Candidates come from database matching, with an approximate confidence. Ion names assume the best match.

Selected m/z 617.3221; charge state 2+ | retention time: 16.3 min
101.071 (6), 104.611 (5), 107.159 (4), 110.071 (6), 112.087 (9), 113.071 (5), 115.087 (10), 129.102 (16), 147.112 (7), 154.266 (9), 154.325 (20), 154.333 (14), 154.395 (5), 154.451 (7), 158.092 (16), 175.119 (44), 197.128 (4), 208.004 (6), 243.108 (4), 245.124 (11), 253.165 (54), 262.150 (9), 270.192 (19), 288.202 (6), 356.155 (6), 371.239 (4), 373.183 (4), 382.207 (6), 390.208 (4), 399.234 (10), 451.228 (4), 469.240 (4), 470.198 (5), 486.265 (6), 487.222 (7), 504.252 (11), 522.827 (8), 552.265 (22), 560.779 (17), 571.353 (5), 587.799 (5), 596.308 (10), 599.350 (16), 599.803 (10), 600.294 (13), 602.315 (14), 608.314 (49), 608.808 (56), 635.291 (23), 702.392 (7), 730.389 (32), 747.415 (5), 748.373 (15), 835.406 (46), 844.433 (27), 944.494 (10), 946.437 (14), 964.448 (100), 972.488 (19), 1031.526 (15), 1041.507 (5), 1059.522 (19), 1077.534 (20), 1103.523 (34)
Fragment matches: 175.12 y1+, 262.15 y2+, 390.21 y3+, 504.25 y4+, 635.29 y5+, 748.37 y6+, 835.41 y7+, 964.45 y8+, 560.78 y9++, 270.19 b2+, 399.23 b3+, 486.27 b4+, 599.35 b5+, 730.39 b6+, 844.43 b7+, 972.49 b8+, 1059.52 b9+, 158.09 y1-NH3+, 245.12 y2-NH3+, 373.18 y3-NH3+, 487.22 y4-NH3+, 946.44 y8-H2O+, 1103.52 y9-NH3+, 552.27 y9-NH3++, 253.17 b2-NH3+, 382.21 b3-NH3+, 469.24 b4-NH3+, 1041.51 b9-H2O+, 371.24 a3+, 571.35 a5+, 702.39 a6+, 944.49 a8+, 1031.53 a9+, 608.31 p-H2O++, 608.81 p-NH3++, 243.11 internal NQ, 101.07 immonium Q, 112.09 immonium R-NH3
Proposed peptide: IRESLMNQSR
Conf.: 99%
Monoisotopic mass: 1232.6296 Da | Precursor error: +0.1 ppm | Matched intensity: 77% | Cleavages seen: 9 of 9 | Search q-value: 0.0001 | Neutral mass: 1232.630 Da | Order not fixed by the main ion series: none

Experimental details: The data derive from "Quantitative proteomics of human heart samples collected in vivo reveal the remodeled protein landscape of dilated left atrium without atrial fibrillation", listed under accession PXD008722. Species sampled: Homo sapiens. Conditions of this sample: material: right atrium biopsy; clinical group: mitral valve regurgitation; fraction: 12. Proteins were cut into peptides with trypsin. Instrument = Q Exactive; fragmentation = HCD.